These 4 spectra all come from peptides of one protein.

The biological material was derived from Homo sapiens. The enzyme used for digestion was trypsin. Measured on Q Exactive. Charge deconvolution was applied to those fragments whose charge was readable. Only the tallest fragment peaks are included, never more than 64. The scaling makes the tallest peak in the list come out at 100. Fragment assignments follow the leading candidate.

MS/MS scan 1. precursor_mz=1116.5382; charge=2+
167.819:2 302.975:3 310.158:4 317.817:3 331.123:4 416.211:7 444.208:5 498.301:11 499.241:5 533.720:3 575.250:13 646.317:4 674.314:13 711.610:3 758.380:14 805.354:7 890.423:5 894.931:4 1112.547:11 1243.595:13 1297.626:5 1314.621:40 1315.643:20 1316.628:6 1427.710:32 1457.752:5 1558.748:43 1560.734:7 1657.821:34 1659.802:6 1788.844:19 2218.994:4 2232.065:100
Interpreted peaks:
ion	m/z
y4	498.301
y6	758.380
y7	1112.547
y8	1243.595
y9	1314.621
y10	1427.710
y11	1558.748
y12	1657.821
y13	1788.844
y13++	894.931
b4	331.123
b5	444.208
b6	575.250
b7	674.314
b8	805.354
a5	416.211
a7	646.317
p	2232.065
Proposed sequence: AGDSLMVMIAMK[Biotin]MEHTIK
How sure: 0.90

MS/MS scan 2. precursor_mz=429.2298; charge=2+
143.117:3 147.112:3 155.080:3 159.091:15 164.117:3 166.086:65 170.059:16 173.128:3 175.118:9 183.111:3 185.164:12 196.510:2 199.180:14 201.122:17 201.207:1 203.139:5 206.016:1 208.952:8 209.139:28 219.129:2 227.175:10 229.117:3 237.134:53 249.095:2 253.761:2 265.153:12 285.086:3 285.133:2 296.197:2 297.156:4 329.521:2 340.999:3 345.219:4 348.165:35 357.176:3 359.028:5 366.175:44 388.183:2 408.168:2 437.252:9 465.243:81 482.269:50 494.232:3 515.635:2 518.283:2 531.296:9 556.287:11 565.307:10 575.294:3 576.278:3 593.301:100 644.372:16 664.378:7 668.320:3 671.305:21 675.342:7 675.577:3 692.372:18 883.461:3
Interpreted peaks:
ion	m/z
y1	166.086
y2	265.153
b2	237.134
b3	366.175
b4	465.243
b5	593.301
b5++	297.156
b6	692.372
b3-H2O	348.165
b5-H2O	575.294
b5-NH3	576.278
b6-NH3	675.342
a2	209.139
a5	565.307
a6	664.378
VE-CO internal	201.122
VE internal	229.117
EVQ internal	357.176
Proposed sequence: HVEVQVF
How sure: 0.95

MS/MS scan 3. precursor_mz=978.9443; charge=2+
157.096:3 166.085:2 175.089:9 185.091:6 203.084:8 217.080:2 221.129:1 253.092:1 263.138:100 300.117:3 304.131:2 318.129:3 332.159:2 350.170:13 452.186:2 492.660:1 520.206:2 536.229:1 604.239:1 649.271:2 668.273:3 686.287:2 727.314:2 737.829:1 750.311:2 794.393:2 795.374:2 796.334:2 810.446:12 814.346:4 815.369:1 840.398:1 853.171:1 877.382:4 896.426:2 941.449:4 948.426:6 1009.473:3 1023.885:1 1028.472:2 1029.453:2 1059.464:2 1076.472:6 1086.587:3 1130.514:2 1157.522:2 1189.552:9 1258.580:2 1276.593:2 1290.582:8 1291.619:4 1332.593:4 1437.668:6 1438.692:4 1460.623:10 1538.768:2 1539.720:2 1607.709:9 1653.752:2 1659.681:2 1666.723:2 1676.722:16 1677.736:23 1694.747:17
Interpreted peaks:
ion	m/z
y1	166.085
y2	263.138
y3	350.170
y7	877.382
y8	948.426
y9	1076.472
y10	1189.552
y12	1437.668
y14	1653.752
b2	203.084
b3	304.131
b5	520.206
b9	1009.473
b12	1332.593
b13	1460.623
b14	1607.709
b15	1694.747
y3-H2O	332.159
y9-NH3	1059.464
b6-H2O	649.271
b7-H2O	750.311
b15-H2O	1676.722
b15-NH3	1677.736
a2	175.089
SP-CO internal	157.096
SP internal	185.091
TD internal	217.080
HD internal	253.092
TDT-H2O internal	300.117
TDT internal	318.129
QAHD internal	452.186
Proposed sequence: AMTDTFTLQAHDQFSPF
How sure: 0.99

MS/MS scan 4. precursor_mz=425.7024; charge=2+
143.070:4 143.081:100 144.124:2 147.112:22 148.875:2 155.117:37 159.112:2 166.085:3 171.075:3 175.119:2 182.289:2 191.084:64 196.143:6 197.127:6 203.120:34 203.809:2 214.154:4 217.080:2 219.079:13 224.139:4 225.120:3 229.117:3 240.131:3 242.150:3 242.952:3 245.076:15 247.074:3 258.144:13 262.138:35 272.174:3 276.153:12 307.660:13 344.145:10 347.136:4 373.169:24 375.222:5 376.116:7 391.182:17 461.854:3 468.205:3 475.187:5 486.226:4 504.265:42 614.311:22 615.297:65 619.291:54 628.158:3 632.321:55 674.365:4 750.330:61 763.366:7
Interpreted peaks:
ion	m/z
y1	147.112
y2	262.138
y3	391.182
y4	504.265
y5	632.321
y6	763.366
b2	219.079
b3	347.136
y3-H2O	373.169
y5-H2O	614.311
y5-NH3	615.297
y5-H2O++	307.660
a2	191.084
QI-CO internal	214.154
ED-CO internal	217.080
QI internal	242.150
ED internal	245.076
Proposed sequence: SMQIEDK
How sure: 0.99

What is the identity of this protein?
Methylcrotonoyl-CoA carboxylase subunit alpha, mitochondrial (MCCC1, Q96RQ3).

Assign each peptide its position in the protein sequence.
HVEVQVF (255-261), AMTDTFTLQAHDQFSPF (521-537), SMQIEDK (575-581), AGDSLMVMIAMKMEHTIK (670-687).

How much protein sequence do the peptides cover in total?
49/725 residues (7%).